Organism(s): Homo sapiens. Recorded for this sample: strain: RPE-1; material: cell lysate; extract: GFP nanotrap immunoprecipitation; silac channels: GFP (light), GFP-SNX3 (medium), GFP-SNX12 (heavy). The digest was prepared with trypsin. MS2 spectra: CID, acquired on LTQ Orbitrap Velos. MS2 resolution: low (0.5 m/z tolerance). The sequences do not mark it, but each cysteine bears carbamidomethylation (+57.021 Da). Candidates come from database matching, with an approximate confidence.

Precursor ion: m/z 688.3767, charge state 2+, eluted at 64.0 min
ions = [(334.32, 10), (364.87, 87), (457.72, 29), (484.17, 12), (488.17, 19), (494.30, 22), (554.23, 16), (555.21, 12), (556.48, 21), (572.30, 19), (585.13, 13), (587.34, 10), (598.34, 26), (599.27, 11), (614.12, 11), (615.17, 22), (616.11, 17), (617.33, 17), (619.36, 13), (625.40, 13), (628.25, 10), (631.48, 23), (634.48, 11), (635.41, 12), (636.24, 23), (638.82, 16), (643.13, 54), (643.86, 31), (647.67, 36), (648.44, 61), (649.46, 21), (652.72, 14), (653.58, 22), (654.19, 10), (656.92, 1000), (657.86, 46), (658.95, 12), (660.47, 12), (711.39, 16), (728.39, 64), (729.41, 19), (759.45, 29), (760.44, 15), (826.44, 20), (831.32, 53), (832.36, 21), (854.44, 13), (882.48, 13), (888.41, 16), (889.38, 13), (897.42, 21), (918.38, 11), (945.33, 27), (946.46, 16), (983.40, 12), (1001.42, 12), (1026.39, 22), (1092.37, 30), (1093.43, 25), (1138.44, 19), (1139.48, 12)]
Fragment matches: 494.30 is y4; 631.48 is y5; 759.45 is y7; 728.39 is b7-NH3; 729.41 is b7-NH3 13C; 760.44 is y7 13C
Top candidate: FVQLEGAHPLEK(+8)
Posterior probability: 99%
Monoisotopic mass: 1374.7387 Da
Error: +0.1 ppm
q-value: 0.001
Protein match: Nucleolar complex protein 4 homolog (NOC4L, Q9BVI4)
Measured neutral mass: 1374.739 Da